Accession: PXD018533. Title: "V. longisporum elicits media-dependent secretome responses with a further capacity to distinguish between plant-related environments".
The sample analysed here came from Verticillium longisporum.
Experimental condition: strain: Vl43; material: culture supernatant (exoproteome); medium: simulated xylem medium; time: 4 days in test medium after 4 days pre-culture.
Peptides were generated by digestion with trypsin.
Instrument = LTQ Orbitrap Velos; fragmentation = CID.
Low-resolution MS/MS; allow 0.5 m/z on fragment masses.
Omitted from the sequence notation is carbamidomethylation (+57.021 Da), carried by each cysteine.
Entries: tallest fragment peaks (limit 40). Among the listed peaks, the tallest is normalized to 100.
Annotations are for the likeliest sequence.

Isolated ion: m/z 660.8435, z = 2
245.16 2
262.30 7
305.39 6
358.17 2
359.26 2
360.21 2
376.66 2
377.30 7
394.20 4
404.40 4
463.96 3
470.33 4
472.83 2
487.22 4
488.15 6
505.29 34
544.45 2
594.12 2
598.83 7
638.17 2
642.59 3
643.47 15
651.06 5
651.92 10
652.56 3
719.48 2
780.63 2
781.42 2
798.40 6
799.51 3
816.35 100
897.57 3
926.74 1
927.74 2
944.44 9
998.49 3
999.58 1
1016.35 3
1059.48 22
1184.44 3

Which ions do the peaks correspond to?
305.39  y3 +GTK
404.40  y4 +V
944.44  y9
1059.48  y10 +D
262.30  b2 +FN
377.30  b3 +D
1016.35  b9
245.16  b2-NH3
359.26  b3-H2O
488.15  b4-NH3
998.49  b9-H2O
505.29  y5 or b4
816.35  y8 or b7
651.92  parent-H2O²⁺

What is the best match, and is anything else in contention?
FNDQPTITVGTK
Est. probability: 0.99
Lower-ranked matches: -

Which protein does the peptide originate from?
Extracellular serine-rich protein (BN1708_008869, A0A0G4N8T0), residues 613 to 624; number of other genes with the same peptide: 1.

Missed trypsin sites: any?
There are none.

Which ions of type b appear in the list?
b2, b3 and b9.

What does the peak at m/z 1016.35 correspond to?
m/z 1016.35, ion b9, the first 9 residues (FNDQPTITV), charge 1+.